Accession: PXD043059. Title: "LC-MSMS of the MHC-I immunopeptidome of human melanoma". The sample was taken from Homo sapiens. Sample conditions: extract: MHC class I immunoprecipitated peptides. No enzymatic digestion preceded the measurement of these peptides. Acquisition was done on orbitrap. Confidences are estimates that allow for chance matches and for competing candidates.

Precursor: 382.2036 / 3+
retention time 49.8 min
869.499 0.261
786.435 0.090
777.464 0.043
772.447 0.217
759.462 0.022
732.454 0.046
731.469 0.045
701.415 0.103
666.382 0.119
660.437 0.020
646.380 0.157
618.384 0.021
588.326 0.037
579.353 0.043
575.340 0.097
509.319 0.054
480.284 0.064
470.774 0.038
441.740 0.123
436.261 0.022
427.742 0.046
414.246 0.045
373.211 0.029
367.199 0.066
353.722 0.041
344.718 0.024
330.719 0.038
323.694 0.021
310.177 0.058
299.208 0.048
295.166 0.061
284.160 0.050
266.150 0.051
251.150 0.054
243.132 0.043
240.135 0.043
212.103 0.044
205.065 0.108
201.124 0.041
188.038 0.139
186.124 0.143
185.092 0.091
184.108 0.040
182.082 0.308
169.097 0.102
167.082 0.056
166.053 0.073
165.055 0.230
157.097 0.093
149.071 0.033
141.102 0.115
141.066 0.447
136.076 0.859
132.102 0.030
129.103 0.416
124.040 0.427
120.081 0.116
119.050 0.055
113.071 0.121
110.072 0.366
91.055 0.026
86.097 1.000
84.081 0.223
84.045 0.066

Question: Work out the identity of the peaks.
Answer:
mz,ion
86.097,imm(L/I)
110.072,imm(H)
136.076,imm(Y)
141.066,b2-CH4SO
141.102,int(AP-CO)
169.097,int(AP)
182.082,y1
205.065,b2
212.103,b3-CH4SO
240.135,int(APA)
251.150,int(HL)
295.166,y2
470.774,y8++
575.340,int(PALRH)
588.326,y4
701.415,y5
772.447,y6
786.435,b8-CH4SO
869.499,y7

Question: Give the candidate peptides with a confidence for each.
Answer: GM(ox)APALRHLY
Confidence: 99%
Alternative assignments: n/a

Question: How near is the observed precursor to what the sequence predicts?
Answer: Error in ppm: +2.7 (calculated m/z 382.2026).

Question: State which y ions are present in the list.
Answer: y1, y2, y4, y5, y6, y7 and y8.

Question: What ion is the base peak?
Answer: m/z 86.097 is labelled imm(L/I), which refers to the immonium ion of leucine or isoleucine.

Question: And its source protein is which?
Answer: Plasminogen activator inhibitor 1 (SERPINE1, P05121), residues 93 to 102.